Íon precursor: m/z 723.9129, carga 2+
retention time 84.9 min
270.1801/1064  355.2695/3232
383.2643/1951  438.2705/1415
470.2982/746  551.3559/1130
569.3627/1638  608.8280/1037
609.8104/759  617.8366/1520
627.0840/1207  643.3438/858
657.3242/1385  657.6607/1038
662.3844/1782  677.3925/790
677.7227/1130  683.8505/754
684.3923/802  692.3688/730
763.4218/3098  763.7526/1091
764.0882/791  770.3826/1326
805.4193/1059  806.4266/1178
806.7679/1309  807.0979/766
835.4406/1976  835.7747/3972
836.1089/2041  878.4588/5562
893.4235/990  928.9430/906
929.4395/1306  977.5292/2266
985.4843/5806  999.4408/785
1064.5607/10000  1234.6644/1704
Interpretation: VLGISVDTPFSLAK, 99%
Modified residues: none
Molecular formula: C67H111N15O20
Error: -1.2 ppm
Explained intensity: 47%
Backbone bonds with an ion: 7 of 13
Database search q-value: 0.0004
Neutral mass: 1445.811 Da
Order taken from the database: V1-L2, P9-K14
Fragment annotation:
270.1801/1064(b3)  355.2695/3232(a4)
383.2643/1951(b4)  438.2705/1415(n/a)
470.2982/746(b5)  551.3559/1130(b6-H2O)
569.3627/1638(b6)  608.8280/1037(y12-H2O^2+)
609.8104/759(n/a)  617.8366/1520(y12^2+)
627.0840/1207(n/a)  643.3438/858(n/a)
657.3242/1385(n/a)  657.6607/1038(n/a)
662.3844/1782(y6)  677.3925/790(n/a)
677.7227/1130(n/a)  683.8505/754(n/a)
684.3923/802(b7)  692.3688/730(n/a)
763.4218/3098(n/a)  763.7526/1091(n/a)
764.0882/791(n/a)  770.3826/1326(n/a)
805.4193/1059(n/a)  806.4266/1178(n/a)
806.7679/1309(n/a)  807.0979/766(n/a)
835.4406/1976(n/a)  835.7747/3972(n/a)
836.1089/2041(n/a)  878.4588/5562(y8)
893.4235/990(n/a)  928.9430/906(n/a)
929.4395/1306(n/a)  977.5292/2266(y9)
985.4843/5806(n/a)  999.4408/785(n/a)
1064.5607/10000(y10)  1234.6644/1704(y12)

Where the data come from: The protein sample was treated with trypsin for digestion. For these measurements the instrument was LTQ Orbitrap Velos and fragmentation was done by CID.